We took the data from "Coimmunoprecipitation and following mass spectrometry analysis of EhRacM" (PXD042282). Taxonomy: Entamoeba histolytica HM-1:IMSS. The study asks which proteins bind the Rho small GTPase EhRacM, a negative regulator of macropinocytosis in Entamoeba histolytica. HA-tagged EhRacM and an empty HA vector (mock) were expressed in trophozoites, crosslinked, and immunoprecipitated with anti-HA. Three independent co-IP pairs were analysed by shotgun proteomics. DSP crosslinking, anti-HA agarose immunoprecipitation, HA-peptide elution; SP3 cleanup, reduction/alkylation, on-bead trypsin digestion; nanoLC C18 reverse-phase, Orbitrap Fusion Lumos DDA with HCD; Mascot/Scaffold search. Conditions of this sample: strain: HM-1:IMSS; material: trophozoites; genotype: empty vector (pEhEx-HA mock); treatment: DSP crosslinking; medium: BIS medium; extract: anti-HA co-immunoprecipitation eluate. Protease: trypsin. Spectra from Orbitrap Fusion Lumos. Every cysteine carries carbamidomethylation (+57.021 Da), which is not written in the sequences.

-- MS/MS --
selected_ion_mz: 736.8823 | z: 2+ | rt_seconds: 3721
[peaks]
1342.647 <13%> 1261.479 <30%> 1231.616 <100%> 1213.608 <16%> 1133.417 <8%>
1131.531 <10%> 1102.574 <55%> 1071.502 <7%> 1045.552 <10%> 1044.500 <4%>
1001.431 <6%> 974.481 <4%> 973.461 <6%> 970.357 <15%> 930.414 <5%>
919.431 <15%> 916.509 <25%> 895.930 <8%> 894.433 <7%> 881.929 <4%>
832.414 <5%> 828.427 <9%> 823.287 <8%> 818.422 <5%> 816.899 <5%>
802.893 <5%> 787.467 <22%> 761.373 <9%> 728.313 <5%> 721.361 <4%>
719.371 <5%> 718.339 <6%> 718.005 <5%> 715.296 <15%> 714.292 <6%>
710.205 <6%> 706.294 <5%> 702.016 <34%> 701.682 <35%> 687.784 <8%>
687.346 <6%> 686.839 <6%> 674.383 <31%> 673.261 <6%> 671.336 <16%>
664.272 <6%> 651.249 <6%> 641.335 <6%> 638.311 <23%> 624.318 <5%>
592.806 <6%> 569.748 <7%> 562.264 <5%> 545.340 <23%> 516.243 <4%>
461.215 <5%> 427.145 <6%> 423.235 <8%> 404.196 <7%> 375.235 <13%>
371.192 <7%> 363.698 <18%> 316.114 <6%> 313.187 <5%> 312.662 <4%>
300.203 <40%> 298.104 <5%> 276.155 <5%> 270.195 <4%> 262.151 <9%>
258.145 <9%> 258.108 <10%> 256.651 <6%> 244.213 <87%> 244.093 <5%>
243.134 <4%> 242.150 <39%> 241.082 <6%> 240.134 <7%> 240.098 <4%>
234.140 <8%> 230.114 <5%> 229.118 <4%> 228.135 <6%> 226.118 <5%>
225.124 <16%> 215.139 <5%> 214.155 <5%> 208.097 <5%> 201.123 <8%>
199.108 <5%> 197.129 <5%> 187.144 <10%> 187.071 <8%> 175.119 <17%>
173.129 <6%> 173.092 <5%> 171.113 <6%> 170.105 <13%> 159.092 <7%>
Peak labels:
  1231.62 y11
  1102.57 y10
  242.15 b2
  674.38 y6
  916.51 y8
  545.34 y5
  787.47 y7
  175.12 y1
  225.12 b2-NH3
  1213.61 y11-H2O
  671.34 y12-H2O^2
  375.24 y3
  1342.65 y12-NH3
  1045.55 y9
  262.15 y2
  371.19 b3
  316.11 int. EGE
  298.10 int. EGE-H2O
  214.16 a2
Best hit: IQEGEEIEGIISR
P(correct): 99%
Calculated monoisotopic mass: 1471.7518 Da | Mass error: -1.2 ppm | Backbone bonds with an ion: 10 of 12 | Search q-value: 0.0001 | Residues the ladder does not order: I1-Q2, G9-I10